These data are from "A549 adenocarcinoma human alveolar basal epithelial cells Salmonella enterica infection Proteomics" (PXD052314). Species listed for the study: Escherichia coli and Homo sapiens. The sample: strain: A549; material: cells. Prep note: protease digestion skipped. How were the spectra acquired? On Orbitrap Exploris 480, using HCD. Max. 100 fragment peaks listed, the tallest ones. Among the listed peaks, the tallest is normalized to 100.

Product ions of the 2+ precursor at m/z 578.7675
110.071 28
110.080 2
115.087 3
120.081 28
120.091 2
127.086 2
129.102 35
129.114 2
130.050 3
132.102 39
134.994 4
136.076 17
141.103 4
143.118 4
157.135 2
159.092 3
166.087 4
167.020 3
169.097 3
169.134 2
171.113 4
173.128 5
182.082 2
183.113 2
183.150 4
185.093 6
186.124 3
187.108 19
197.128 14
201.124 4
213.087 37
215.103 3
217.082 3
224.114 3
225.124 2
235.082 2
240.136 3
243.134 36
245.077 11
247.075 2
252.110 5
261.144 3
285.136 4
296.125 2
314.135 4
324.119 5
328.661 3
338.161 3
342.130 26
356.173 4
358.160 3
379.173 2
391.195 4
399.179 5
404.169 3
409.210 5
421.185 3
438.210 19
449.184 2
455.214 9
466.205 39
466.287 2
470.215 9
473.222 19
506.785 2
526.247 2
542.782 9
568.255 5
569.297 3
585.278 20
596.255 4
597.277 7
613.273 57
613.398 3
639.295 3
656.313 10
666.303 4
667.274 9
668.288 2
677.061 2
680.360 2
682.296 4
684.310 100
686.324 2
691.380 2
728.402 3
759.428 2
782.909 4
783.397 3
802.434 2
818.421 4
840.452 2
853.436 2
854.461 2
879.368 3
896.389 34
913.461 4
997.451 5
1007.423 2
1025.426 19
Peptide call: DVNHFAPDEL
Chance of being right: 99%
Also possible: n/a
Mods: none | Elemental formula: C51H73N13O18 | Calculated monoisotopic mass: 1155.5197 Da | Intensity explained: 70% | Bond coverage: 6 of 9 | Observed mass: 1155.520 Da | Order not fixed by the main ion series: D1-V2, N3-H4, P7-D8
Assignments:
684.310: b6
613.273: b5
466.205: b4
132.102: y1
213.087: internal-PD
243.134: y2-H2O
896.389: b8
110.071: immonium H
120.081: immonium F
342.130: internal-PDE
585.278: a5
187.108: a2
1025.426: b9
438.210: a4
473.222: y4
245.077: internal-DE
656.313: a6
470.215: internal-NHFA
455.214: y4-H2O
185.093: internal-PD-CO
399.179: internal-NHF
324.119: internal-PDE-H2O
252.110: internal-NH
285.136: internal-HF
141.103: internal-AP-CO
666.303: b6-H2O
356.173: internal-HFA
224.114: internal-NH-CO
261.144: y2
169.097: internal-AP
217.082: internal-DE-CO
358.160: y3-H2O
879.368: b8-NH3
215.103: b2
526.247: y5-H2O
1007.423: b9-H2O